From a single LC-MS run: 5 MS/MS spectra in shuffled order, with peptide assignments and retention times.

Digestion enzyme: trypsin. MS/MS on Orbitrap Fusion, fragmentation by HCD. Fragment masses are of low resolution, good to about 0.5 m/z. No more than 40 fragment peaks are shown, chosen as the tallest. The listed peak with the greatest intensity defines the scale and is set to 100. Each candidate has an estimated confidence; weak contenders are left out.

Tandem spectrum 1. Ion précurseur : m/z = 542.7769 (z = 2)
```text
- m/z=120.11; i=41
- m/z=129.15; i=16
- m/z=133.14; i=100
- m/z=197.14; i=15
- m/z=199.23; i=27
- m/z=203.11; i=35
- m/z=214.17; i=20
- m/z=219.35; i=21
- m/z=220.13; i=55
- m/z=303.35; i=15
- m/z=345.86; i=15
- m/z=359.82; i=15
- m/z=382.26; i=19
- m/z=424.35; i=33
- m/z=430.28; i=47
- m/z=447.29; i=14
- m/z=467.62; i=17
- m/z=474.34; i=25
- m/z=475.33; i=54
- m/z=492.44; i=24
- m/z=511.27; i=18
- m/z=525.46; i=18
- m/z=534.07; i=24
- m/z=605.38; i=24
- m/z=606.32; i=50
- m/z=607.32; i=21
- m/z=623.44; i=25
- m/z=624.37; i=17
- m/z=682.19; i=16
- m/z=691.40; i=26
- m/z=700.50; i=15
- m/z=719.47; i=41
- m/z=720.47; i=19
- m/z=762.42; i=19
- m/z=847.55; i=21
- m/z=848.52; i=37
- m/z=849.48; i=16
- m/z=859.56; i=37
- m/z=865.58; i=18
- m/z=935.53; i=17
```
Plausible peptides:
1) QIIHMLESN [high]
Interpreted peaks: y1+ (133.14), y2+ (220.13), b4+ (492.44), b5+ (623.44), b7+ (865.58), b4-H2O+ (474.34), b4-NH3+ (475.33), b5-H2O+ (605.38), b6-NH3+ (719.47), b7-H2O+ (847.55), b7-NH3+ (848.52), b8-NH3+ (935.53), a2+ (214.17), prec-H2O++ (534.07), b6-NH3+ iso1 (720.47), b7-NH3+ iso1 (849.48)
tR = 58.1 min

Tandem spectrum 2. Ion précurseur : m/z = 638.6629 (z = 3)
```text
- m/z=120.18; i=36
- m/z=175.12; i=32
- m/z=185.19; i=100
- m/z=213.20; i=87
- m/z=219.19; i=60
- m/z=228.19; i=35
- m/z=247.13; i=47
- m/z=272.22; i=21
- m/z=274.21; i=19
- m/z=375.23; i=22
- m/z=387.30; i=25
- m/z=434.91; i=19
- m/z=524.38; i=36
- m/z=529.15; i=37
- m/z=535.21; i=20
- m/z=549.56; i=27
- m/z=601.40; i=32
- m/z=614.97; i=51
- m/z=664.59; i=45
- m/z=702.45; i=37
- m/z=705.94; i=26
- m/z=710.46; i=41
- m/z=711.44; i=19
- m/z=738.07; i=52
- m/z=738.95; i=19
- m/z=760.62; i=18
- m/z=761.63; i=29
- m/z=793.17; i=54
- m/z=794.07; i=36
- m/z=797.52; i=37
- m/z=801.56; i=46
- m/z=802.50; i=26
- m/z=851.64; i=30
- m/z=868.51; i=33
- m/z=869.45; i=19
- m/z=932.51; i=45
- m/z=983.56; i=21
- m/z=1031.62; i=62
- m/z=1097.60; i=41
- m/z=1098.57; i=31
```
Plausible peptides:
1) VLVQM(+15.99)VMNDASWHLVR [fairly high]
2) VLVQMVM(+15.99)NDASWHLVR [very low]
Interpreted peaks, assuming the first: y1+ (175.12), y2+ (274.21), y3+ (387.30), y4+ (524.38), y5+ (710.46), y6+ (797.52), y7+ (868.51), y7++ (434.91), y8+ (983.56), y9+ (1097.60), y9++ (549.56), y10++ (614.97), y11++ (664.59), y12++ (738.07), y13+++ (535.21), y14++ (851.64), b2+ (213.20), a2+ (185.19), y5+ iso1 (711.44), y7+ iso1 (869.45), y9+ iso1 (1098.57)
tR = 86.7 min

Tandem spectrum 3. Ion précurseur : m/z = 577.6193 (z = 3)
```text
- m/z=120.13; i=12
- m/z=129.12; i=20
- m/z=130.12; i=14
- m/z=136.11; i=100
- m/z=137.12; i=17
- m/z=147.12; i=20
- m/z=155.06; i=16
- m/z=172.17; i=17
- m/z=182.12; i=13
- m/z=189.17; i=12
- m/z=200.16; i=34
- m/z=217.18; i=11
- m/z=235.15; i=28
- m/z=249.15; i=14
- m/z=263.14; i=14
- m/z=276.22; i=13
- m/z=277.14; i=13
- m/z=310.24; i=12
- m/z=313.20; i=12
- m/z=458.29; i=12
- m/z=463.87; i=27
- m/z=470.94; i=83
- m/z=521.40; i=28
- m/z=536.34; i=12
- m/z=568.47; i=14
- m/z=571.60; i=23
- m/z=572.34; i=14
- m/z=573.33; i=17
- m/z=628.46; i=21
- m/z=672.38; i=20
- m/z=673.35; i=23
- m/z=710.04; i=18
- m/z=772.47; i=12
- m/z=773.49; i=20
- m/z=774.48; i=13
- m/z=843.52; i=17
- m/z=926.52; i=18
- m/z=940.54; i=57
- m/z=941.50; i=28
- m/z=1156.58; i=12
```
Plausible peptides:
1) QAIYVDTPGLHMEEK [high]
Interpreted peaks: y1+ (147.12), y2+ (276.22), y4+ (536.34), y5+ (673.35), y7+ (843.52), y8+ (940.54), y8++ (470.94), y9++ (521.40), y10+ (1156.58), y11++ (628.46), y12++ (710.04), b2+ (200.16), b3+ (313.20), y1-H2O+ (129.12), b2-H2O+ (182.12), b4-H2O+ (458.29), b6-H2O+ (672.38), a2+ (172.17), imm. Y (136.11), y8+ iso1 (941.50)
tR = 62.4 min

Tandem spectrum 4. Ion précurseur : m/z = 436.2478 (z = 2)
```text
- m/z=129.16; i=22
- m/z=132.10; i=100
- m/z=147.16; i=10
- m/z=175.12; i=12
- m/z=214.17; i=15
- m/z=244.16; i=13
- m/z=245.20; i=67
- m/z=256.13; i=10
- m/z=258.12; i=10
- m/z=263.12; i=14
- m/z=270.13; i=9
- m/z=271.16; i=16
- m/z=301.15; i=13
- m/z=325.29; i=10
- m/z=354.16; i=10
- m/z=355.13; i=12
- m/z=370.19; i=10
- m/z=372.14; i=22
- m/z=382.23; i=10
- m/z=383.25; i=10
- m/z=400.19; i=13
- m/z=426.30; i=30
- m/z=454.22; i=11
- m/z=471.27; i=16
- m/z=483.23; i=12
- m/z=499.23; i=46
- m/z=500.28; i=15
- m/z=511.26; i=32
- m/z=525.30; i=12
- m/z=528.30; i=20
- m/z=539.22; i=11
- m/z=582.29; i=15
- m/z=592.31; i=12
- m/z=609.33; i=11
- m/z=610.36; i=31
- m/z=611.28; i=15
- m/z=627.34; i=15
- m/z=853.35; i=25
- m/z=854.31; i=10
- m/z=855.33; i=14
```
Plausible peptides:
1) AGENVGVLL [high]
Interpreted peaks: y1+ (132.10), y2+ (245.20), b2+ (129.16), b3+ (258.12), b4+ (372.14), b5+ (471.27), b6+ (528.30), b7+ (627.34), b4-H2O+ (354.16), b4-NH3+ (355.13), b5-NH3+ (454.22), b6-NH3+ (511.26), b7-H2O+ (609.33), b7-NH3+ (610.36), b7-NH3+ iso1 (611.28)
tR = 86.3 min

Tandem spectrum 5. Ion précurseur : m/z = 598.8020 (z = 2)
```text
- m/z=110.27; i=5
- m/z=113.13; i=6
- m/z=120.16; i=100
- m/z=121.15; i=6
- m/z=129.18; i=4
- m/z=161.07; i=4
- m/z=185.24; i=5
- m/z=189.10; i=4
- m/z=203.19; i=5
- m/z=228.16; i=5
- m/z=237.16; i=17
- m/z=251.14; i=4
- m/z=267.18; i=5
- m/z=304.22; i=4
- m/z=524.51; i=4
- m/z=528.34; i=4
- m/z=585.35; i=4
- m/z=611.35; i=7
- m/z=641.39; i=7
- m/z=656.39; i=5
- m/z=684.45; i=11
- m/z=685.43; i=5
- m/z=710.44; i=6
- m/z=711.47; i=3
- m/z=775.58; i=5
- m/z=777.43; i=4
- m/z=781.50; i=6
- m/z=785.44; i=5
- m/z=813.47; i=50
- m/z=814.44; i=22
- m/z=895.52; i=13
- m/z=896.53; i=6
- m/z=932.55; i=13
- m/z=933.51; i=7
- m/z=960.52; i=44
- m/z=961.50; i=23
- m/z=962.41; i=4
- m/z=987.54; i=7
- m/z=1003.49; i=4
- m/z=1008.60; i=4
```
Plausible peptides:
1) ERIEGVEFFA [high]
Interpreted peaks: y2+ (237.16), b4+ (528.34), b5+ (585.35), b6+ (684.45), b7+ (813.47), b8+ (960.52), a6+ (656.39), a7+ (785.44), a8+ (932.55), imm. F (120.16), b6+ iso1 (685.43), b7+ iso1 (814.44), b8+ iso1 (961.50)
tR = 87.3 min